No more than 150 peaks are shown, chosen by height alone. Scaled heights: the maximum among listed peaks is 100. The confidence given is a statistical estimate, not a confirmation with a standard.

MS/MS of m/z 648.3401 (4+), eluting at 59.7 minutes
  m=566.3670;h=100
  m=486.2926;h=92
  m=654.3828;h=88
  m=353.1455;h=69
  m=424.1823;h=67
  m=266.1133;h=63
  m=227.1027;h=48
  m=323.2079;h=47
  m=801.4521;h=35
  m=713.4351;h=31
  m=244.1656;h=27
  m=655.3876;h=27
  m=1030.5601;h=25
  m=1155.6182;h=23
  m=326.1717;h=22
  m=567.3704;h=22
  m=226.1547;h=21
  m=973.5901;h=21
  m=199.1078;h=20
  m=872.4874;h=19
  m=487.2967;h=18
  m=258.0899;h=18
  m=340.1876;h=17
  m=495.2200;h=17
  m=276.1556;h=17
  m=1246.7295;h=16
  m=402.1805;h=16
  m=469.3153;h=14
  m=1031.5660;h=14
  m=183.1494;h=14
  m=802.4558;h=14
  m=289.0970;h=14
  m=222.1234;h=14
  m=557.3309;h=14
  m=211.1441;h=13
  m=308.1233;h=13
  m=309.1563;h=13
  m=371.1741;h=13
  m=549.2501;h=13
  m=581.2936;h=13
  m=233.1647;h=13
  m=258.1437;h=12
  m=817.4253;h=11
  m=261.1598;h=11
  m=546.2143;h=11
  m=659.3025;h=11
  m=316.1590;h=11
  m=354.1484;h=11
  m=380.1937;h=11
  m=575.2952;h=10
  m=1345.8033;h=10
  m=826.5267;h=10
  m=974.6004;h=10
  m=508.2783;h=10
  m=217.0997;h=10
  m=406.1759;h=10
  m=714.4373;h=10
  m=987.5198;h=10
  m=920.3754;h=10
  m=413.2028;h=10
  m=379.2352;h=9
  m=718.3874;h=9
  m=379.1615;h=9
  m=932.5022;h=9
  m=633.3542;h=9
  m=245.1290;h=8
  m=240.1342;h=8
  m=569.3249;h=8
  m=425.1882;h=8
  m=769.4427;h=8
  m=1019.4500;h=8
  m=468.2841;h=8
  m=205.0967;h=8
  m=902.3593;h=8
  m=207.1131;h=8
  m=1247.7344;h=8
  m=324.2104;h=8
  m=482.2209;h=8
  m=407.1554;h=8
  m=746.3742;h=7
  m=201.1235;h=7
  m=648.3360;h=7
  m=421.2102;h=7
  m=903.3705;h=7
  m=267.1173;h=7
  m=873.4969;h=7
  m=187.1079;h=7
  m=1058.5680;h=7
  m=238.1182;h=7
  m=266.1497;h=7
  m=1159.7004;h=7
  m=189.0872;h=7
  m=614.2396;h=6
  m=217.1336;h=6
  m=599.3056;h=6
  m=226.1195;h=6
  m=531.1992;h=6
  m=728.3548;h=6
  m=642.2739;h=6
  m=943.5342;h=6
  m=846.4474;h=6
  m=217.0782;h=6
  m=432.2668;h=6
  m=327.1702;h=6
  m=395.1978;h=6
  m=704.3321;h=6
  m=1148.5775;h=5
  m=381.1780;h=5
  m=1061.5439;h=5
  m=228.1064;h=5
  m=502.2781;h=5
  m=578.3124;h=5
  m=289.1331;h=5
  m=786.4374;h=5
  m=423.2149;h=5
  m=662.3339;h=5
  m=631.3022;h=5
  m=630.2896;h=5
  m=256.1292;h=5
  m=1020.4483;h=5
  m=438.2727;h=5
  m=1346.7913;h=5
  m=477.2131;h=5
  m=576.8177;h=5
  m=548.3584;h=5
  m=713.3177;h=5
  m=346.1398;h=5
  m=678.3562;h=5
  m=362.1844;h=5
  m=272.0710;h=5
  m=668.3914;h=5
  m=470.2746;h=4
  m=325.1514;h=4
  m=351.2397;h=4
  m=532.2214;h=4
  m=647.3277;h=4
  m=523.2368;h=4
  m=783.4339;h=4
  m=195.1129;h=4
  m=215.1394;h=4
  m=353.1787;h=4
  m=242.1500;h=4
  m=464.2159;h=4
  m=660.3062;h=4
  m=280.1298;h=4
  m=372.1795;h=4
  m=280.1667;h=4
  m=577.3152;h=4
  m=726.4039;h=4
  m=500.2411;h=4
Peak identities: 244.1656 = y2 +PK, 469.3153 = y4 +PK, 566.3670 = y5 +P, 713.4351 = y6 +F, 826.5267 = y7 +I, 973.5901 = y8 +F, 1159.7004 = y10 +SV, 1246.7295 = y11 +S, 1345.8033 = y12 +V, 786.4374 = y14++ +PE, 289.1331 = b2 +C[Carbamidomethyl]K, 546.2143 = b4 +PC[Carbamidomethyl], 659.3025 = b5 +I, 920.3754 = b7 +C[Carbamidomethyl]T, 1019.4500 = b8 +V, 226.1547 = y2-H2O, 642.2739 = b5-NH3, 902.3593 = b7-H2O, 648.3360 = prec++++, 567.3704 = y5 iso1, 660.3062 = b5 iso1, 714.4373 = y6 iso1, 903.3705 = b7-H2O iso1, 974.6004 = y8 iso1, 1020.4483 = b8 iso1, 1247.7344 = y11 iso1
Peptide call: C[Carbamidomethyl]KPC[Carbamidomethyl]IC[Carbamidomethyl]TVPEVSSVFIFPPKPK (prob. 0.99)
Precursor mass error: +6.0 ppm
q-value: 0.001
Precursor neutral mass: 2589.331 Da
Specificity: one end was not made by the enzyme

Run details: The digestion used trypsin. MS2 spectra: HCD, acquired on Q Exactive.